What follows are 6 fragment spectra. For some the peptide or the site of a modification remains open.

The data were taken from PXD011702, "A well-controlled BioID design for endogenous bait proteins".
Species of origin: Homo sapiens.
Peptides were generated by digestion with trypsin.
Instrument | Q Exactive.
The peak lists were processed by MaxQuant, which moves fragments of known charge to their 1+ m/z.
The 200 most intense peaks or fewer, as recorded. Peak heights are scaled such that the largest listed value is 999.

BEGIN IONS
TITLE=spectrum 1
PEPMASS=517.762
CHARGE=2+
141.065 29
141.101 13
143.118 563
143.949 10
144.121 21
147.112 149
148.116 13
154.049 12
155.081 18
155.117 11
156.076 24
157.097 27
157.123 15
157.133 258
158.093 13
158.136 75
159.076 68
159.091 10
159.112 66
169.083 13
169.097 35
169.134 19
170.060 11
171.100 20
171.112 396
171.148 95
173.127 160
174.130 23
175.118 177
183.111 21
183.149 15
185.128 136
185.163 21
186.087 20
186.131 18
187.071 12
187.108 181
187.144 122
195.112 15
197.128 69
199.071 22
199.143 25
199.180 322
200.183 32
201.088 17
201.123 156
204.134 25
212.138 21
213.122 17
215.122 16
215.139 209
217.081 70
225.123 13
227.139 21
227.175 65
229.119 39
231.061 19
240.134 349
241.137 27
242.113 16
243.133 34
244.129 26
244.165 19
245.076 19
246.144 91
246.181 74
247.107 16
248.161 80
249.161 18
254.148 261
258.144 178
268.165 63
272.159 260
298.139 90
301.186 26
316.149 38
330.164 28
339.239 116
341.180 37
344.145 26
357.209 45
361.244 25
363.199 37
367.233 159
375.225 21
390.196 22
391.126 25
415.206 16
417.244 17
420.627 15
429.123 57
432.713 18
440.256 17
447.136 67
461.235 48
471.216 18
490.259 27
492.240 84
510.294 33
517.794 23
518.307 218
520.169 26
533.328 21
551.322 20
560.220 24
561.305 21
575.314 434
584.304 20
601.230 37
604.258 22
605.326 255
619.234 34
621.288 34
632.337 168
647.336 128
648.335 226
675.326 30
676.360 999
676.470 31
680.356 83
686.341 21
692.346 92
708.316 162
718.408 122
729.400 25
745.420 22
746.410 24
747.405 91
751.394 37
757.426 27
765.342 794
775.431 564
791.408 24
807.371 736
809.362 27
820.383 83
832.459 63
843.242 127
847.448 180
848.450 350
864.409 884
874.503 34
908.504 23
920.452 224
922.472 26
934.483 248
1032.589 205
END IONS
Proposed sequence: AVVGSMDEVK (0.99)
Molecular formula: C43H75N11O16S | Share of listed intensity explained: 22% | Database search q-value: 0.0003 | Protein: Septin-10 (SEPTIN10, Q9P0V9) | Location: 260-269 | Specificity: one end was not made by the enzyme | Order taken from the database: A1-V2, M6-D7
Annotated peaks:
147.112 y1
246.181 y2
375.225 y3
621.288 y5
708.316 y6
765.342 y7
864.409 y8
432.713 y8²⁺
171.112 b2
357.209 y3-H2O
604.258 y5-NH3
143.118 a2
244.129 internal VGS
344.145 internal DEV
391.126 internal GSMD
144.121 a2 iso1
148.116 y1 iso1

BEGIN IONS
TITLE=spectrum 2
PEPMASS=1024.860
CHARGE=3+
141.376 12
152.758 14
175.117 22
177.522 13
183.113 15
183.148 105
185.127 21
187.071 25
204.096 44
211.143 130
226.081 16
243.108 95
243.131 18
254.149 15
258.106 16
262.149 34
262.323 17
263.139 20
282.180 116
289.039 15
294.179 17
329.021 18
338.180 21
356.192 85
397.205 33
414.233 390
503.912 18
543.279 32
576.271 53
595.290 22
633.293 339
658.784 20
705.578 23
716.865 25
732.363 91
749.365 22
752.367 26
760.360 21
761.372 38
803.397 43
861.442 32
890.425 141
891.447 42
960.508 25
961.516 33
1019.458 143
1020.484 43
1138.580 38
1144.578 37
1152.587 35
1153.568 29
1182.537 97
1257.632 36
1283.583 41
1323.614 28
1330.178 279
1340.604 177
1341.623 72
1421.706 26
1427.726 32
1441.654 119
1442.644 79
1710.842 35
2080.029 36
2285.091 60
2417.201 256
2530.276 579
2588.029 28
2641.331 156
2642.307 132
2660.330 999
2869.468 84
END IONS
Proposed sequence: EGISQEALHTQMLTAVQEISHLIEPLAN (0.65)
Annotated peaks:
204.096 y2
414.233 y4
543.279 y5
187.071 b2
2080.029 b19
2417.201 b22
2530.276 b23
1330.178 b24²⁺
2869.468 b26
397.205 y4-NH3
761.372 b14-H2O²⁺
2641.331 b24-H2O
282.180 internal PLA
338.180 internal ISH

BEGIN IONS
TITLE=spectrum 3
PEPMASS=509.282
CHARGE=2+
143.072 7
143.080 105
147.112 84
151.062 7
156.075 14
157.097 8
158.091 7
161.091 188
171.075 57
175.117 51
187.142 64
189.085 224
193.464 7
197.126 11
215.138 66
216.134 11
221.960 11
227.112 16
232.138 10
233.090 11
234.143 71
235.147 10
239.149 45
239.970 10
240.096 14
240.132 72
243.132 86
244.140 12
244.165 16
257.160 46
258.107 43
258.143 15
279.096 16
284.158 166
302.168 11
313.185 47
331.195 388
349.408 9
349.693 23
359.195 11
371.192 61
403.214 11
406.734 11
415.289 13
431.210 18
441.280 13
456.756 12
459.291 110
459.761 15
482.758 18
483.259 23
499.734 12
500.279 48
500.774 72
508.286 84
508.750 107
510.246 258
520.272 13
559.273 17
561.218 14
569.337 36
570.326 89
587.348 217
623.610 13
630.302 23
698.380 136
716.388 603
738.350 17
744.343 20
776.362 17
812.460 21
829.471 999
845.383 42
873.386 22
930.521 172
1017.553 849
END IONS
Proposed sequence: STLEQKPSK (0.99)
Molecular formula: C43H76N12O16 | Share of listed intensity explained: 80% | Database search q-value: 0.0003 | Protein: CD2-associated protein (CD2AP, Q9Y5K6) | Location: 373-381 | Order taken from the database: none
Annotated peaks:
147.112 y1
234.143 y2
331.195 y3
459.291 y4
587.348 y5
716.388 y6
829.471 y7
930.521 y8
189.085 b2
302.168 b3
431.210 b4
559.273 b5
216.134 y2-H2O
313.185 y3-H2O
441.280 y4-H2O
569.337 y5-H2O
570.326 y5-NH3
698.380 y6-H2O
349.693 y6-H2O²⁺
456.756 y8-H2O²⁺
171.075 b2-H2O
284.158 b3-H2O
161.091 a2
403.214 a4
500.279 precursor-H2O²⁺
1017.553 precursor
187.142 internal TL-CO
197.126 internal TL-H2O
215.138 internal TL
240.096 internal EQ-H2O
243.132 internal LE
257.160 internal QK
258.107 internal EQ
371.192 internal LEQ
235.147 y2 iso1

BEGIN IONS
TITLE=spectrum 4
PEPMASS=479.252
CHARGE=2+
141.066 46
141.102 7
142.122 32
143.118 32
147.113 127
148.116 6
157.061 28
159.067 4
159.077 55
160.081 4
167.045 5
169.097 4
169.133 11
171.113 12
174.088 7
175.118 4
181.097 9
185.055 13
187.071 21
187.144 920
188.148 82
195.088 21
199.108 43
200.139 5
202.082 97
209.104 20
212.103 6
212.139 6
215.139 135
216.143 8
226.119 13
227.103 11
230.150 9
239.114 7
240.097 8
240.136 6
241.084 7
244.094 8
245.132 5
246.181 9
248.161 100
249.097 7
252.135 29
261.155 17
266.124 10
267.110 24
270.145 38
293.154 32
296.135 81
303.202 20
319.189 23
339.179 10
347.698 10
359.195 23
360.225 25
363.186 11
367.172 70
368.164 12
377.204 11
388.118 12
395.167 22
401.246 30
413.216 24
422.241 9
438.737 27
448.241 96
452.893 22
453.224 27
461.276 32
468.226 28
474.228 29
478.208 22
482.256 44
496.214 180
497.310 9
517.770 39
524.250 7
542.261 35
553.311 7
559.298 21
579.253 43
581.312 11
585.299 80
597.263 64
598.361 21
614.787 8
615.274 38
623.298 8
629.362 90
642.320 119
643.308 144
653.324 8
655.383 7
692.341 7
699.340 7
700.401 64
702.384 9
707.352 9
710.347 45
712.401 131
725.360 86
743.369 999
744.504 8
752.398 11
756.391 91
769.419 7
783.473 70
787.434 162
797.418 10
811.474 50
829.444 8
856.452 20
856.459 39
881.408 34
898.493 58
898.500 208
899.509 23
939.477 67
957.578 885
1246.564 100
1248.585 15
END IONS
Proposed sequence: TITGHAETK (0.99)
Molecular formula: C40H68N12O15 | Share of listed intensity explained: 46% | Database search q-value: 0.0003 | Protein: Transcription factor BTF3 (BTF3, P20290) | Location: 133-141 | Specificity: one end was not made by the enzyme | Order taken from the database: none
Annotated peaks:
147.113 y1
248.161 y2
377.204 y3
448.241 y4
585.299 y5
293.154 y5²⁺
642.320 y6
743.369 y7
856.452 y8
215.139 b2
710.347 b7
230.150 y2-H2O
359.195 y3-H2O
725.360 y7-H2O
363.186 y7-H2O²⁺
692.341 b7-H2O
187.144 a2
141.066 internal TG-H2O
159.077 internal TG
195.088 internal GH
209.104 internal HA
266.124 internal GHA
296.135 internal TGH
367.172 internal TGHA
395.167 internal GHAE
148.116 y1 iso1
160.081 internal TG iso1
188.148 a2 iso1
216.143 b2 iso1

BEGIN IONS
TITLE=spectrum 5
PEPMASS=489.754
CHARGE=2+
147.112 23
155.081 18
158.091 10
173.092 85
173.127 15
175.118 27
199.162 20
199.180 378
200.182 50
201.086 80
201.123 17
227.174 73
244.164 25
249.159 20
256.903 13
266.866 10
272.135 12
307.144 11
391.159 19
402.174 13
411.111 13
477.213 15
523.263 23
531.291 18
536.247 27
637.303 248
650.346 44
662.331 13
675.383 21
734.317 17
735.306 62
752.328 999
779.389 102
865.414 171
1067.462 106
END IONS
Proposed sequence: LIDNSFNR (0.99)
Molecular formula: C42H67N13O14 | Share of listed intensity explained: 74% | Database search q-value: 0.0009 | Protein: pre-rRNA 2'-O-ribose RNA methyltransferase FTSJ3 (FTSJ3, Q8IY81) | Location: 684-691 | Specificity: one end was not made by the enzyme | Order taken from the database: S5-N7
Annotated peaks:
175.118 y1
523.263 y4
637.303 y5
752.328 y6
865.414 y7
227.174 b2
158.091 y1-NH3
272.135 y2-NH3
734.317 y6-H2O
735.306 y6-NH3
199.180 a2
200.182 a2 iso1

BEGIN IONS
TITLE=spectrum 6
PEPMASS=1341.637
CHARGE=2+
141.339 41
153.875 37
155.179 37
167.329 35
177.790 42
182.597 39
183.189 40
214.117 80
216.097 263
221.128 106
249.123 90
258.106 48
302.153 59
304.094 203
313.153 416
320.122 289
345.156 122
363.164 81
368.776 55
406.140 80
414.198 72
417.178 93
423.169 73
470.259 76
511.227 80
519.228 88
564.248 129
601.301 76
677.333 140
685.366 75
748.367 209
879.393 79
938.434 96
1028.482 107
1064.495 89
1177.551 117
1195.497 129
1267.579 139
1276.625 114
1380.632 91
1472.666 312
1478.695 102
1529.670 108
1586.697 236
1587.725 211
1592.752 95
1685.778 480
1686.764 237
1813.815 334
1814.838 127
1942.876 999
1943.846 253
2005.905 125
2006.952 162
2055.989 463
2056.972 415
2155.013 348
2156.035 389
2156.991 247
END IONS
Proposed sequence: FDGMLLAMAQQHEGGVQELVNTFF (0.99)
Molecular formula: C120H180N30O36S2 | Share of listed intensity explained: 64% | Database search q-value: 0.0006 | Protein: Nuclear migration protein nudC (NUDC, Q9Y266) | Location: 10-33 | Specificity: one end was not made by the enzyme | Order taken from the database: F1-G3, M4-L5, A9-E13
Annotated peaks:
313.153 y2
414.198 y3
2005.905 y18
320.122 b3
564.248 b5
677.333 b6
748.367 b7
879.393 b8
1472.666 b13
1529.670 b14
1586.697 b15
1685.778 b16
1813.815 b17
1942.876 b18
2055.989 b19
1028.482 b19²⁺
2155.013 b20
511.227 y4-NH3
1587.725 y14-NH3
214.117 internal VN
216.097 internal NT
221.128 internal TF-CO
249.123 internal TF
258.106 internal QE
302.153 internal GML
304.094 internal DGM
345.156 internal NTF-H2O
363.164 internal NTF
417.178 internal DGML
470.259 internal VQEL